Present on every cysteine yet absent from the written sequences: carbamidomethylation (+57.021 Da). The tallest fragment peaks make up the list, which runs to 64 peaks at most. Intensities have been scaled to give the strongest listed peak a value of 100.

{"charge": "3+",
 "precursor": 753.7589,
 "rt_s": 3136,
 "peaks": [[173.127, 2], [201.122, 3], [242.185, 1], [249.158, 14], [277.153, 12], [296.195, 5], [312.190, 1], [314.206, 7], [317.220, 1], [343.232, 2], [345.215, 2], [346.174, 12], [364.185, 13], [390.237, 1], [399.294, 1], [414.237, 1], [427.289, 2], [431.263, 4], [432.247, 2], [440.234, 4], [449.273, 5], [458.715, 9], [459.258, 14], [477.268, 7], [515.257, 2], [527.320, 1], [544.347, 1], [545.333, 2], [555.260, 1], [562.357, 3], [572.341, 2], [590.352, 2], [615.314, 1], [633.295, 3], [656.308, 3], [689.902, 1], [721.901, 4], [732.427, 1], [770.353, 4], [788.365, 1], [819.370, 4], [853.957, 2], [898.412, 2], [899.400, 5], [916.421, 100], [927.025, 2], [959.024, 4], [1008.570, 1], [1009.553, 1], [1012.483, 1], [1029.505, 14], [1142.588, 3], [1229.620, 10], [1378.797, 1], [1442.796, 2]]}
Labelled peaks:
317.220: y3
1442.796: y14
721.901: y14^2
853.957: y16^2
959.024: y18^2
1009.553: y19^2
242.185: b2
343.232: b3
1378.797: y14-CH4SO
689.902: y14-CH4SO^2
927.025: y18-CH4SO^2
732.427: p-CH4SO^3
Rank 1: KLTPITYPQGLAM(+15.99)AK(+14.02)EIGAVK
Match probability: 20%
Could also be: KLTPITYPQGLAM(+15.99)AKE(+14.02)IGAVK 10%
Positional isomers that this scan does not fully resolve.

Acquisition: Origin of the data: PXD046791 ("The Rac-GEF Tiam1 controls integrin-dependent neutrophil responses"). The sample analysed here came from Mus musculus. GST-Rac1-G15A pull-down on glutathione beads from fMLP-treated neutrophils; short SDS-PAGE, in-gel trypsin digestion, high-pH reversed-phase fractionation into four fractions (Oasis HLB tips); nanoLC-MS/MS on Orbitrap with FAIMS-Pro. Conditions of this sample: material: neutrophils; treatment: fMLP; bait GST-Rac1-G15A; extract: GST-Rac1-G15A pull-down, high-pH reversed-phase fractions. The proteins underwent trypsin digestion. Measured on Orbitrap Fusion Lumos (HCD).